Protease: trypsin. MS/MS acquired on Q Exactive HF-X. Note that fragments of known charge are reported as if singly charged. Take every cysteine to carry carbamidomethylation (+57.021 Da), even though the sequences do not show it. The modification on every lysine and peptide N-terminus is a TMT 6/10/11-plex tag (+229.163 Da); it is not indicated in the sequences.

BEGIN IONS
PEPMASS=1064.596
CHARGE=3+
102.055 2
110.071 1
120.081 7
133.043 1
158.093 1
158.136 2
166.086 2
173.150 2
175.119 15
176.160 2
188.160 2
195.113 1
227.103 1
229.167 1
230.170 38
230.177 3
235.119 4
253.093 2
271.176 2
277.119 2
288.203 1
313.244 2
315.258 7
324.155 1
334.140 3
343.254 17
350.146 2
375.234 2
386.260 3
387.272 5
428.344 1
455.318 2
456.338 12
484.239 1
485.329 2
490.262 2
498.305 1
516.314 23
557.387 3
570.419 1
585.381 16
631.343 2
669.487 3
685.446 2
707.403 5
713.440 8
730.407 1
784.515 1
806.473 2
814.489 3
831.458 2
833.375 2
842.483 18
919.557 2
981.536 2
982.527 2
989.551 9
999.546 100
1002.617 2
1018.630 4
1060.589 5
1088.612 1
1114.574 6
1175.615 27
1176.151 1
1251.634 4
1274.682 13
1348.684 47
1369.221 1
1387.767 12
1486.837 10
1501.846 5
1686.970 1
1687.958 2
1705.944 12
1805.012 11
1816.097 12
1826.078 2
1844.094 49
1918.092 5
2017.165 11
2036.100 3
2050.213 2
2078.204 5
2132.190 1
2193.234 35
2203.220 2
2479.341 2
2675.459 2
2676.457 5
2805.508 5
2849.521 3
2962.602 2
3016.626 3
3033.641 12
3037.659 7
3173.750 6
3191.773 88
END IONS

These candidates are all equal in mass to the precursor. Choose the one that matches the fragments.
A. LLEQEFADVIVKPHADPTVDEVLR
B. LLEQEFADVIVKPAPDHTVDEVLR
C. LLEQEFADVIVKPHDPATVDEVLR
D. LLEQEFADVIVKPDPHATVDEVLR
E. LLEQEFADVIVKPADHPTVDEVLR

Choice C, LLEQEFADVIVKPHDPATVDEVLR. Matched b and y ions stand at 33 for A, 31 for B, 35 for C, 31 for D and 31 for E.

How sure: 0.99
Ion assignments:
  175.12 y1
  288.20 y2
  387.27 y3
  516.31 y4
  631.34 y5
  730.41 y6
  831.46 y7
  999.55 y9
  1114.57 y10
  1251.63 y11
  1348.68 y12
  1705.94 y13
  1805.01 y14
  1918.09 y15
  2017.17 y16
  2132.19 y17
  2203.22 y18
  2479.34 y20
  2849.52 y23
  343.25 b1
  456.34 b2
  585.38 b3
  713.44 b4
  842.48 b5
  989.55 b6
  1060.59 b7
  1175.62 b8
  1274.68 b9
  1387.77 b10
  1486.84 b11
  1844.09 b12
  2078.20 b14
  2193.23 b15
  2676.46 b20
  2805.51 b21
  158.09 y1-17
  271.18 y2-17
  498.31 y4-18
  981.54 y9-18
  982.53 y9-17
  1826.08 b12-18
  1088.61 b15-17^2
  315.26 a1
  428.34 a2
  557.39 a3
  685.45 a4
  814.49 a5
  1816.10 a12
  2050.21 a14
  3191.77 prec
  235.12 internal PH
  253.09 internal HD
  277.12 internal EF
  334.14 internal FAD
  350.15 internal PHD
  455.32 internal KP
  484.24 internal PATVD
  570.42 internal IVK
  669.49 internal VIVK
  707.40 internal KPHD
  102.06 immonium E
  110.07 immonium H
  120.08 immonium F
  230.17 tag ion